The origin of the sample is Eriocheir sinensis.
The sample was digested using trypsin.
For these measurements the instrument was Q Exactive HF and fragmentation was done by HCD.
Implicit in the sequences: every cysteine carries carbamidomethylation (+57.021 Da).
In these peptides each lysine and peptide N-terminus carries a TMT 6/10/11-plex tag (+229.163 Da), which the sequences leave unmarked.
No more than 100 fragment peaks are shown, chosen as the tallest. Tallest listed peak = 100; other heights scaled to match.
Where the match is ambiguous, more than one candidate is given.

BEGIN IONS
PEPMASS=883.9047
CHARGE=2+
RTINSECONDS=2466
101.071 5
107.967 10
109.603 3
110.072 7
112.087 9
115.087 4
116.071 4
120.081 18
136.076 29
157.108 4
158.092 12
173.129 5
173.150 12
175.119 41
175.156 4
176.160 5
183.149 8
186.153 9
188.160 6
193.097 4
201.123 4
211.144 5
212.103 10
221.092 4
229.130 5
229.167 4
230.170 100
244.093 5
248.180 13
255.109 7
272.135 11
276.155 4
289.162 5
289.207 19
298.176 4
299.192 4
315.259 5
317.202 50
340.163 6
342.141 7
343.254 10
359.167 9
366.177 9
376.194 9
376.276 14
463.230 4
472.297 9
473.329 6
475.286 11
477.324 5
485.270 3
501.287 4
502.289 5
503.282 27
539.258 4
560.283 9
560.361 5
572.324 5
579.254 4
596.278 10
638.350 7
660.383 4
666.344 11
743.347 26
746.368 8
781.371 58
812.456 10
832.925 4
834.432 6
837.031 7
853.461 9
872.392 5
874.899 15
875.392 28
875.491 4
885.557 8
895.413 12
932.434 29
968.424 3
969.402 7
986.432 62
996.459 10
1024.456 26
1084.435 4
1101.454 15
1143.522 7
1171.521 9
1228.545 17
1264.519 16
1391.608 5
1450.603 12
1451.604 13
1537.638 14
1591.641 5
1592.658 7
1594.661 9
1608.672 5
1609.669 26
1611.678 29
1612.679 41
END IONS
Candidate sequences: {"SWYDNEFGYSNR": "firm"}
Modifications: only the fixed ones
Chemical formula: C77[13C]4H108N19[15N]O25
Calculated monoisotopic mass: 1765.7899 Da
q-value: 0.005
Protein match: Glyceraldehyde-3-phosphate dehydrogenase (D7RF64)
Position in protein: 309-320
Specificity: one end was not made by the enzyme
Order not shown by the fragments: none
Assigned peaks: 112.087 (R-NH3 immonium) | 120.081 (F immonium) | 136.076 (Y immonium) | 157.108 (y1-H2O) | 158.092 (y1-NH3) | 175.119 (y1) | 193.097 (internal GY-CO) | 221.092 (internal GY) | 230.170 (cleaved tag) | 244.093 (internal NE) | 272.135 (y2-NH3) | 289.162 (y2) | 289.207 (a1) | 317.202 (b1) | 359.167 (y3-NH3) | 376.194 (y3) | 475.286 (a2) | 485.270 (b2-H2O) | 503.282 (b2) | 539.258 (y4) | 579.254 (y5-NH3) | 596.278 (y5) | 638.350 (a3) | 666.344 (b3) | 743.347 (y6) | 781.371 (b4) | 872.392 (y7) | 874.899 (precursor-H2O^2) | 875.392 (precursor-NH3^2) | 895.413 (b5) | 968.424 (y8-H2O) | 969.402 (y8-NH3) | 986.432 (y8) | 996.459 (a6) | 1024.456 (b6) | 1084.435 (y9-NH3) | 1101.454 (y9) | 1143.522 (a7) | 1171.521 (b7) | 1228.545 (b8) | 1264.519 (y10) | 1391.608 (b9) | 1450.603 (y11) | 1451.604 (y11 13C)